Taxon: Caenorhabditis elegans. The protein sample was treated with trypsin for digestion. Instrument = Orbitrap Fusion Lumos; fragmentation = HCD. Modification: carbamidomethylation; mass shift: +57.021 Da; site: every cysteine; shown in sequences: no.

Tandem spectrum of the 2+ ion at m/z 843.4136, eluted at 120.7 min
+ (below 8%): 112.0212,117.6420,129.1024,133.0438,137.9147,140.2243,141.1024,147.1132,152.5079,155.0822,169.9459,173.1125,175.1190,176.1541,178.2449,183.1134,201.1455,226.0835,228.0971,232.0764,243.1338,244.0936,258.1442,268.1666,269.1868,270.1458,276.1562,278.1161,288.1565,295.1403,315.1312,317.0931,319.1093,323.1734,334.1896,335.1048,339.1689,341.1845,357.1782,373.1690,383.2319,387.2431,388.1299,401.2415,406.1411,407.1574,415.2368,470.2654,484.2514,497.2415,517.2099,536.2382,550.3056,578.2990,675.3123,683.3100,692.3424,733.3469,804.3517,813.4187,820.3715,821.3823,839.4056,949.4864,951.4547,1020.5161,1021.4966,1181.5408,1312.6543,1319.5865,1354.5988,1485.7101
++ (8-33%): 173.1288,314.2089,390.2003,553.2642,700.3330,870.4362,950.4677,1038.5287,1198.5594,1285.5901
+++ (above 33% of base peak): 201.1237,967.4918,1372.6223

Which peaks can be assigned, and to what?
| m/z | ion |
|---|---|
| 129.1024 | y1-H2O |
| 133.0438 | imm. C(cam) |
| 147.1132 | y1 |
| 155.0822 | int PG |
| 173.1288 | a2 |
| 183.1134 | b2-H2O |
| 201.1237 | b2 |
| 226.0835 | int NE-H2O |
| 232.0764 | int CA |
| 244.0936 | int NE |
| 258.1442 | y2-H2O |
| 268.1666 | int PGL |
| 270.1458 | int ISS-H2O |
| 276.1562 | y2 |
| 278.1161 | int YN |
| 288.1565 | int ISS |
| 314.2089 | b3 |
| 317.0931 | int SSC-H2O |
| 319.1093 | int SCA |
| 335.1048 | int SSC |
| 373.1690 | y3-NH3 |
| 383.2319 | b4-H2O |
| 390.2003 | y3 |
| 401.2415 | b4 |
| 406.1411 | int SSCA |
| 407.1574 | int YNE |
| 415.2368 | int PGLF |
| 470.2654 | b5-H2O |
| 484.2514 | y8(2+) |
| 536.2382 | y4-NH3 |
| 553.2642 | y4 |
| 578.2990 | int PGLFY |
| 683.3100 | y5-NH3 |
| 692.3424 | int PGLFYN |
| 700.3330 | y5 |
| 813.4187 | y6 |
| 870.4362 | y7 |
| 949.4864 | y8-H2O |
| 950.4677 | y8-NH3 |
| 967.4918 | y8 |
| 1020.5161 | y9-H2O |
| 1021.4966 | y9-NH3 |
| 1038.5287 | y9 |
| 1181.5408 | y10-NH3 |
| 1198.5594 | y10 |
| 1285.5901 | y11 |
| 1372.6223 | y12 |
| 1485.7101 | y13 |

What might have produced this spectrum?
SLISSCAPGLFYNEK - 99%

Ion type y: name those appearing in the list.
y1, y2, y3, y4, y5, y6, y7, y8, y9, y10, y11, y12 and y13.